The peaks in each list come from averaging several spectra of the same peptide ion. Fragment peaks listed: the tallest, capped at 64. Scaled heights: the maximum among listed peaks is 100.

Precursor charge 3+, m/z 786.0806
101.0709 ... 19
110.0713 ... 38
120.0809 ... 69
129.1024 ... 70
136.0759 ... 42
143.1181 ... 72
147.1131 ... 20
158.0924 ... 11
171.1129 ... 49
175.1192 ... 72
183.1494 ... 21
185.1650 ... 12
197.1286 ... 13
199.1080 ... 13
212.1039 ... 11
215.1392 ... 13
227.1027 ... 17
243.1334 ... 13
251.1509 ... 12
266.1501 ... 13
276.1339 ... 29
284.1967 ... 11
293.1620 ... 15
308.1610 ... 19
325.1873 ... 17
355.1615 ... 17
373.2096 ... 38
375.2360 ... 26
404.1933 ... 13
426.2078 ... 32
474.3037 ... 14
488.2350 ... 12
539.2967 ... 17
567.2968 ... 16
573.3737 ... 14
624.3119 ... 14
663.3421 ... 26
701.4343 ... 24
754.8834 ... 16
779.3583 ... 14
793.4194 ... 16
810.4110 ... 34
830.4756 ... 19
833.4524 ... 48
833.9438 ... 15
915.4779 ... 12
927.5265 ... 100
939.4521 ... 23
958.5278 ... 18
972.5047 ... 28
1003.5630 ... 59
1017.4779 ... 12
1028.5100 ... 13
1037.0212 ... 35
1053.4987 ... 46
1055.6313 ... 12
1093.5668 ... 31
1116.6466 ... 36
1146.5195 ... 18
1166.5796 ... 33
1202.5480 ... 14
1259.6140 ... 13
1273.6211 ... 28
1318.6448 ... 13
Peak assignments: 101.07: Q immonium, 136.08: Y immonium, 143.12: a2, 158.09: y1-NH3, 171.11: b2, 175.12: y1, 284.20: b3, 355.16: int PEQ, 474.30: y4, 573.37: y5, 701.43: y6, 754.88: b14-H2O²⁺, 830.48: y7, 927.53: y8, 1028.51: y18-NH3²⁺, 1037.02: y18²⁺, 1055.63: y9, 1093.57: y19²⁺, 1202.55: b11
Peptide matches: {"AVIENYAQYAGVKPEQVLVSR with a sodium ion in place of a proton (+21.982 Da) (unlocalised)": 0.99}
Protein match: Histidinol-phosphate aminotransferase (hisC, P06986)
Organism: Escherichia coli

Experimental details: Derived from Escherichia coli. How were the ions fragmented? By HCD.